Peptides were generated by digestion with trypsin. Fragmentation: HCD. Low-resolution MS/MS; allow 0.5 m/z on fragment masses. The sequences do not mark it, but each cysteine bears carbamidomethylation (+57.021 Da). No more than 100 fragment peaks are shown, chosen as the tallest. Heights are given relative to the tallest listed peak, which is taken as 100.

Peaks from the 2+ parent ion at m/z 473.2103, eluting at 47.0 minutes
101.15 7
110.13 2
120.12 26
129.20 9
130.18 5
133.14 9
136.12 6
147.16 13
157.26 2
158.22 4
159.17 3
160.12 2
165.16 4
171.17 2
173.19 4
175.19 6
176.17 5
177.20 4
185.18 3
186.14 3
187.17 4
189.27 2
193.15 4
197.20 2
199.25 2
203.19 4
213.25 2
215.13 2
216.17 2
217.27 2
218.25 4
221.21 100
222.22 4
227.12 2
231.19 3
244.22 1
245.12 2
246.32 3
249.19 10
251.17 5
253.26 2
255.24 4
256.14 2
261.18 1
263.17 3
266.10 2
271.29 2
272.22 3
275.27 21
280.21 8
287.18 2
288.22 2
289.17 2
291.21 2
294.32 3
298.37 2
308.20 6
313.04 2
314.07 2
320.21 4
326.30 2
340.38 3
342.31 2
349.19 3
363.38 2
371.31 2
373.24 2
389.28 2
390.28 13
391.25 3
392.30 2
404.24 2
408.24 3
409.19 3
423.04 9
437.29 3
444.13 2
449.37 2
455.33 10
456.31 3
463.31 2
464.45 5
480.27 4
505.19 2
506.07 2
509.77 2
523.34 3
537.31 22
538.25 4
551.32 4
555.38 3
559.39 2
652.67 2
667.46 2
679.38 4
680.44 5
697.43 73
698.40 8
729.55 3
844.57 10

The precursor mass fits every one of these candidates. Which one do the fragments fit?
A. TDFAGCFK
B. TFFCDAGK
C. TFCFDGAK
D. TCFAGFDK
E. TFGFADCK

C; TFCFDGAK. Totals of matched b and y ions: 9 for A, 8 for B, 11 for C, 7 for D and 7 for E.

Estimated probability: 99%
Matched peaks:
120.12 → imm F
129.20 → y1-H2O
147.16 → y1
218.25 → y2
221.21 → a2
231.19 → b2-H2O
249.19 → b2
275.27 → y3
390.28 → y4
409.19 → b3
423.04 → y7^2
537.31 → y5
679.38 → y6-H2O
697.43 → y6
698.40 → y6+i
844.57 → y7